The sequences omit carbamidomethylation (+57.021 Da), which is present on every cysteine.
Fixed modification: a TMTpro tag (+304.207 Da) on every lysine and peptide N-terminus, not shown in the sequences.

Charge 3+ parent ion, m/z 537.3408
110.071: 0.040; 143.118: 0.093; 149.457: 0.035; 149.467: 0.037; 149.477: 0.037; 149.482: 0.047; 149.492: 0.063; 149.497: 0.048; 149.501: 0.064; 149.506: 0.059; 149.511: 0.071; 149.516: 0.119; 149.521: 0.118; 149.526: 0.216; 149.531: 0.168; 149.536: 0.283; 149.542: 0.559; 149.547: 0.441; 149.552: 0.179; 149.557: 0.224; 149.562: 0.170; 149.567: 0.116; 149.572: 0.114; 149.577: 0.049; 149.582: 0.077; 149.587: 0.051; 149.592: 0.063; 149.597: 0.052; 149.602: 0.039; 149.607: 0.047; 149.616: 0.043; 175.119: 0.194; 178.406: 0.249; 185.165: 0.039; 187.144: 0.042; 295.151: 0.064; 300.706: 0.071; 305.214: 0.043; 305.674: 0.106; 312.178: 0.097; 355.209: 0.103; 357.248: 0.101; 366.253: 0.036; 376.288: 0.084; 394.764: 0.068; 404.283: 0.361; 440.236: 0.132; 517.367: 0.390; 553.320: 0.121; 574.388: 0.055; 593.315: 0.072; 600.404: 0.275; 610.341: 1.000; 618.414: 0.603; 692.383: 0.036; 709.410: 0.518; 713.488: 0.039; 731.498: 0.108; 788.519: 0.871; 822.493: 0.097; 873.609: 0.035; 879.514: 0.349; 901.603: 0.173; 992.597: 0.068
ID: VITLGLVGLQHR
Reliability: high, 99%
Close rivals: none close
Formula: C67[13C]7H129N19[15N]2O18 | Calculated mass: 1609.0000 Da | Precursor error: +0.4 ppm | Cleavages seen: 11 of 11 | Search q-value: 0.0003 | Peptide ends: one end was not made by the enzyme
Annotation: 610.34 y5, 788.52 b5, 618.41 b3, 709.41 y6, 517.37 b2, 404.28 b1, 879.51 y8, 600.40 b3-H2O, 175.12 y1, 901.60 b6, 440.24 y3, 553.32 y4, 731.50 b4, 305.67 y5^2+, 355.21 y6^2+, 312.18 y2, 822.49 y7, 376.29 a1, 593.32 y5-NH3, 992.60 y9, 295.15 y2-NH3, 305.21 whole tag, 110.07 immonium H, 713.49 b4-H2O, 692.38 y6-NH3, 873.61 a6

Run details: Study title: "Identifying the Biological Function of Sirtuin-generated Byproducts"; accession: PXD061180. The material is from Homo sapiens. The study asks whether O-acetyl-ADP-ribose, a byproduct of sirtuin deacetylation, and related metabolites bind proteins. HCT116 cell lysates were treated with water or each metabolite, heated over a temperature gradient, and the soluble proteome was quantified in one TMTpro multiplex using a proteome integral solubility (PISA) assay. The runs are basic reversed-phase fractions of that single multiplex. The digestion used trypsin. The instrument in this experiment was Orbitrap Fusion Lumos; ions were fragmented by HCD.